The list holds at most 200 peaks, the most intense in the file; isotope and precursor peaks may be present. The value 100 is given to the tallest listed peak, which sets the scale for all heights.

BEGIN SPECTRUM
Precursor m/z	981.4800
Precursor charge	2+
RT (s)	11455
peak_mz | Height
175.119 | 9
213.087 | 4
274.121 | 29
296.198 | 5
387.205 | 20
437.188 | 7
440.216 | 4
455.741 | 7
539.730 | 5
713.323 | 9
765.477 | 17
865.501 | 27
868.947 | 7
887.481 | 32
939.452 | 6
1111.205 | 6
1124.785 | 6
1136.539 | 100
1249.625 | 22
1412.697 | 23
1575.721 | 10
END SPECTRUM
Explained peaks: 175.119 is y(1); 274.121 is b(2); 387.205 is b(3); 440.216 is LYY internal; 713.323 is b(5); 1136.539 is y(9); 1249.625 is y(10); 1412.697 is y(11)
Best hit: LC[+57.0215]LYYLPEIFSC[+57.0215]LDR [high]
Modified residues: carbamidomethylation on C2 and carbamidomethylation on C12; Chemical formula: C90H136N20O25S2; Calculated monoisotopic mass: 1960.9427 Da; Mass error: +1.4 ppm; Share of listed intensity explained: 61%; Cleavages seen: 6 of 14; Precursor neutral mass: 1960.945 Da; Order not shown by the fragments: L1-C2, P7-D14

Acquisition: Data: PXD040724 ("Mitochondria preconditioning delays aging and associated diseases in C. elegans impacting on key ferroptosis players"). Taxonomy: Caenorhabditis elegans. The sample: material: whole worms; extract: tryptic digest of worm lysate. The protein sample was treated with trypsin for digestion. Acquisition was done on Q Exactive.